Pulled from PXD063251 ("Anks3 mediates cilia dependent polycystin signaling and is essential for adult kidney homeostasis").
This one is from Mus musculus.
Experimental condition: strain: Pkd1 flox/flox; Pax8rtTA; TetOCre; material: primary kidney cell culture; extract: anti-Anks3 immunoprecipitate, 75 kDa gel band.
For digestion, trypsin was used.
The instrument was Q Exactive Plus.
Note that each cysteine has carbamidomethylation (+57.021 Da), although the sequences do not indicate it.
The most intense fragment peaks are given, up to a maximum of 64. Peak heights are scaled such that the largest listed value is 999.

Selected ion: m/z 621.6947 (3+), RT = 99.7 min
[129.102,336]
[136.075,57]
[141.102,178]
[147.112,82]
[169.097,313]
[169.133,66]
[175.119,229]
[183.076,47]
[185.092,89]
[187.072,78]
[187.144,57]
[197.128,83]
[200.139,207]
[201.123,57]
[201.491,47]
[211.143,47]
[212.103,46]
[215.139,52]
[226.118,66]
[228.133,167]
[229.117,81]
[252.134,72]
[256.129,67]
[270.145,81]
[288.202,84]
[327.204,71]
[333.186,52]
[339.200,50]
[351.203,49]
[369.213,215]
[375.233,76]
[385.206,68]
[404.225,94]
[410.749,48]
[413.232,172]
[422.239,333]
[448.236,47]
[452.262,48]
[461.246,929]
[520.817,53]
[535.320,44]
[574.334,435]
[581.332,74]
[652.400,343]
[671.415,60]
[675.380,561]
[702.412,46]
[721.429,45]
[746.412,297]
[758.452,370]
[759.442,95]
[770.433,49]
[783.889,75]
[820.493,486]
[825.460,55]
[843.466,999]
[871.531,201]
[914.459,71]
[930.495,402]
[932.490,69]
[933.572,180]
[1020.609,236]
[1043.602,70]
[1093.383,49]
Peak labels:
141.102  internal PA-CO
169.097  internal PA
169.133  internal PV-CO
175.119  y1
185.092  internal SP
187.144  internal TL-CO
197.128  internal PV
201.123  internal IS
211.143  b2-NH3
215.139  internal TL
229.117  internal VE
252.134  internal PAT-H2O
256.129  internal SPA
270.145  internal PAT
333.186  y3
369.213  internal PAIS
375.233  b7(2+)
404.225  y4
410.749  b8(2+)
413.232  y9-H2O(2+)
422.239  y9(2+)
461.246  y5
535.320  b5-H2O
574.334  y6
652.400  b6
675.380  y7
721.429  b15-H2O(2+)
746.412  y8
820.493  b8
825.460  y9-H2O
843.466  y9
930.495  y10
933.572  b9
1020.609  b10
1043.602  y11
Peptide: VKVEPVPAISPATLGAASR
Estimated probability: 99%
Backbone bonds with an ion: 12 of 18 | Protein: Forkhead box protein K2 (Foxk2, Q3UCQ1) | Residues: 517-535 | Residues whose order the peaks leave open: V1-V6, A17-S18